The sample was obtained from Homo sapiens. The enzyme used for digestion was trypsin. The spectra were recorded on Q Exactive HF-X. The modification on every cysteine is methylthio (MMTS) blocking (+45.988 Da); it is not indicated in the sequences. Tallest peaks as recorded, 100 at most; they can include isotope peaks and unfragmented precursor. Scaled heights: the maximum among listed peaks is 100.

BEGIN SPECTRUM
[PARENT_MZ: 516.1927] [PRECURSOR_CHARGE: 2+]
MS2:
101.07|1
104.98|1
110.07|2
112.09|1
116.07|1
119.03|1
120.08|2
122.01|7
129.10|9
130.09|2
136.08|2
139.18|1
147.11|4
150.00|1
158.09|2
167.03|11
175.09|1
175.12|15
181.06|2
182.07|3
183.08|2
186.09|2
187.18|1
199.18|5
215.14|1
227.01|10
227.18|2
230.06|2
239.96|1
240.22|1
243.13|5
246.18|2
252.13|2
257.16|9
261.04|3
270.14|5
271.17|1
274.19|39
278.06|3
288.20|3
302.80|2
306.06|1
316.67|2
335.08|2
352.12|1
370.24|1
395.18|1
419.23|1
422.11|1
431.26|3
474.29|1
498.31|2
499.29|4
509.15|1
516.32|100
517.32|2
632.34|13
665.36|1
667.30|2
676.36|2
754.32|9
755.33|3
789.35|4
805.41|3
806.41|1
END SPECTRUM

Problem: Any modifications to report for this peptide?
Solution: No, there is none to report.

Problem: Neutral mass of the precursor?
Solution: Computed: 1030.371 Da. Method: (m/z − 1.00728) × 2.

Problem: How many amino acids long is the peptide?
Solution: Residues: 9.

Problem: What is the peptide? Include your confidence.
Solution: CQSSCGQVK
P(correct): 99%

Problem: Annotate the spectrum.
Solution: 101.07 is immonium Q, 122.01 is a1, 129.10 is y1-H2O, 130.09 is y1-NH3, 147.11 is y1, 246.18 is y2, 261.04 is b2-NH3, 278.06 is b2, 431.26 is y4, 667.30 is y6, 754.32 is y7

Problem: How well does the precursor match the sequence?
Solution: We calculate m/z 516.1925, so the error is +0.4 ppm.

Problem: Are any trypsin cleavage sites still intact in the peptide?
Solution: The peptide contains none.

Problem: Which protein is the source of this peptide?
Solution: Neurogenic locus notch homolog protein 2 (NOTCH2, Q04721), residues 1342 to 1350.